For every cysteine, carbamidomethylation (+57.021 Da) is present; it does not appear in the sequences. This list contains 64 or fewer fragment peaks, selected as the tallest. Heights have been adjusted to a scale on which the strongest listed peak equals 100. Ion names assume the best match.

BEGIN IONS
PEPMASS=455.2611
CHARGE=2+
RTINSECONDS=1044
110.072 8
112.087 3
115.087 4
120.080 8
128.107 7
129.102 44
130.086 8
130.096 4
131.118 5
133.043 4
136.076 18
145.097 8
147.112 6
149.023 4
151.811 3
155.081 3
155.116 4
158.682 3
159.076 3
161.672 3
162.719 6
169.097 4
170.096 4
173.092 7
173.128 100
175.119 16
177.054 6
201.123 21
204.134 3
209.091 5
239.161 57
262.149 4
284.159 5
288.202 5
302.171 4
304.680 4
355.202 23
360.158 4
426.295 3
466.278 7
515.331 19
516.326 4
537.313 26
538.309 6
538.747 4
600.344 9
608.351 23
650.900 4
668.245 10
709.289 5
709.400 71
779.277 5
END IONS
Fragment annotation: {"175.119": "y1 +R", "466.278": "y3 +KY", "537.313": "y4 +A", "608.351": "y5 +A", "304.680": "y5²⁺", "709.400": "y6 +T", "355.202": "y6²⁺", "201.123": "b2 +SI", "302.171": "b3 +T", "284.159": "b3-H2O", "173.128": "a2", "145.097": "TA-CO internal", "155.081": "TA-H2O internal", "173.092": "TA internal", "112.087": "imm(R-NH3)", "136.076": "imm(Y)"}
Assignment: SITAAKYR 98%
Molecular formula: C40H68N12O12
Calculated monoisotopic mass: 908.5080 Da
Mass error: -0.3 ppm
Intensity explained: 54%
From protein: Ribosome biogenesis protein BRX1 homolog (BRIX1, Q8TDN6)
Residues: 271-278
Organism: Homo sapiens
Observed mass: 908.508 Da
Residues the ladder does not order: S1-I2, K6-Y7

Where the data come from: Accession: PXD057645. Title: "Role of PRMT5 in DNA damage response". The sample comes from Homo sapiens. The sample: treatment: untreated. Proteins were digested with trypsin. Spectra were recorded on Orbitrap Exploris 240 using HCD fragmentation.